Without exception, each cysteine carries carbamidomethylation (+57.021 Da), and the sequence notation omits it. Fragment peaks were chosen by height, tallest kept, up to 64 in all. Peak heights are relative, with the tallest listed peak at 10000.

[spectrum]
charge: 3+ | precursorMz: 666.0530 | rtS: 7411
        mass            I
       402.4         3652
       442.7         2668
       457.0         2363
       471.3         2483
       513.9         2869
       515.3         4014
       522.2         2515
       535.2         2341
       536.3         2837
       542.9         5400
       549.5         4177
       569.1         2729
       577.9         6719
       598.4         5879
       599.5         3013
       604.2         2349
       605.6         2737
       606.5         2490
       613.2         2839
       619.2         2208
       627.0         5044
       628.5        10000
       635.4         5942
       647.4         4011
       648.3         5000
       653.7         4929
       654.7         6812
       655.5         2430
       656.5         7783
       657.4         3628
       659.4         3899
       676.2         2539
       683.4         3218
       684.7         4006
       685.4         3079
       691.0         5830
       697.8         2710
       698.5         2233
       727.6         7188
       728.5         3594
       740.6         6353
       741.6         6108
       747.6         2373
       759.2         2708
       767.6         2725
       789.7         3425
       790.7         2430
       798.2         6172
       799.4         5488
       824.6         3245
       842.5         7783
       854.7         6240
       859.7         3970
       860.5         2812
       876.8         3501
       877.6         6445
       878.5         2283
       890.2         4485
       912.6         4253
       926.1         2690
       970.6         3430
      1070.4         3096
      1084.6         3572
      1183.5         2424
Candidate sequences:
1. ADIKGLSNINQDVLLLAAK (0.99)
Modifications: none | Formula: C88H154N24O28 | Precursor mass error: +0.4 ppm | Explained intensity: 43% | Bond coverage: 13 of 18
Peak labels: b9++ at 457.0; b10++ at 513.9; y5 at 515.3; y10++ at 542.9; b11-H2O++ at 569.1; b11++ at 577.9; b6 at 598.4; y17+++ at 604.2; y6 at 628.5; b12++ at 635.4; y12++ at 656.5; y7 at 727.6; y7 iso1 at 728.5; y14-H2O++ at 747.6; b15++ at 798.2; b8 at 799.4; y8 at 842.5; b16++ at 854.7; b17++ at 890.2; b9 at 912.6; y9 at 970.6; y10 at 1084.6

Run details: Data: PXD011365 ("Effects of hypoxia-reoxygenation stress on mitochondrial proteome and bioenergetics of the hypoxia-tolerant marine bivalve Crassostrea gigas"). organism=Magallana gigas. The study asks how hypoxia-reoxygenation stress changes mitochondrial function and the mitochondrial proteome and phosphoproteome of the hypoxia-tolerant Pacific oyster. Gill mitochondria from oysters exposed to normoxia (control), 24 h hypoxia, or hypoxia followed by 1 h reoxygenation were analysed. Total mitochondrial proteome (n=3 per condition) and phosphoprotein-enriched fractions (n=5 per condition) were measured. Proteins were digested with trypsin. The fragments were produced by CID. Expect fragment mass errors of up to 0.5 m/z.